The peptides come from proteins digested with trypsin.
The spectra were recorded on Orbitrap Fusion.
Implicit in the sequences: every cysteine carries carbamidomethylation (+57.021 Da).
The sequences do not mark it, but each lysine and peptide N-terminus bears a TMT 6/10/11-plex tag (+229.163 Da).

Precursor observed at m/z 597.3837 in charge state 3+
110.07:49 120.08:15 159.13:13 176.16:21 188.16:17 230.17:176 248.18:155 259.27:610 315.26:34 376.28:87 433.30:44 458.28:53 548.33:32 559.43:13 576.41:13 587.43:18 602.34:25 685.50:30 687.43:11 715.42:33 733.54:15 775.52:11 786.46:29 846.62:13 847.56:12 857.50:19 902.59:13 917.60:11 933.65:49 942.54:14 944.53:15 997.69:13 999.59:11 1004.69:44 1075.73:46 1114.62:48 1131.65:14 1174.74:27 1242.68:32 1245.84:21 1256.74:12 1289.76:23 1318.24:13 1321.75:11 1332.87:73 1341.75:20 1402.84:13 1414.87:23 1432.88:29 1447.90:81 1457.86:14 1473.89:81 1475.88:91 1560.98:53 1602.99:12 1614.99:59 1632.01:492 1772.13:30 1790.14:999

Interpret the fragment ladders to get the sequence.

The neutral mass calculated from the precursor m/z 597.3837 and charge 3+ is 1789.129 Da.

We read the y series from the C-terminus, starting from water plus a proton (19.018):
y1 376.28: +357.26 = K(+229.16)
y2 733.54: +357.26 = K(+229.16)
y3 846.62: +113.08 = L/I
y4 933.65: +87.03 = S
y5 1004.69: +71.04 = A
y6 1075.73: +71.04 = A
y8 1245.84: +170.11 = a gap that could be A + V, or G + L/I
y9 1332.87: +87.03 = S
y10 1447.90: +115.03 = D
Whole peptide (MH+) minus the last y ion: 342.24 = L/I with the terminal +229.16

b ladder, starting at 1.007 for a proton, read from the N-terminus:
b2 458.28: +457.27 = a gap that could be D + L/I, or E + V, or M + P, after taking off the terminal +229.16
b4 602.34: +144.06 = a gap that could be G + S
b5 715.42: +113.08 = L/I
b6 786.46: +71.04 = A
b7 857.50: +71.04 = A
b8 944.53: +87.03 = S
b10 1414.87: +470.34 = a gap that could be K(+229.16) + L/I
Gap between the last b ion and the whole peptide (MH+, less water): 357.26 = K(+229.16)

Given the precursor mass, the b ion at 602.34 and the y ion at 1245.84 break bonds that are 57.04 apart: G

Record: peptide IDSGLAASLKK, matched; mass 1789.128 Da, calculated. The masses do not tell L from I, so that choice is not read from the ladders.

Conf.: 99%
What each peak is: 376.28 = y1 | 733.54 = y2 | 846.62 = y3 | 933.65 = y4 | 1004.69 = y5 | 1075.73 = y6 | 1245.84 = y8 | 1332.87 = y9 | 1447.90 = y10 | 458.28 = b2 | 602.34 = b4 | 715.42 = b5 | 786.46 = b6 | 857.50 = b7 | 944.53 = b8 | 1414.87 = b10 | 315.26 = a1 | 687.43 = a5 | 1790.14 = precursor | 230.17 = tag ion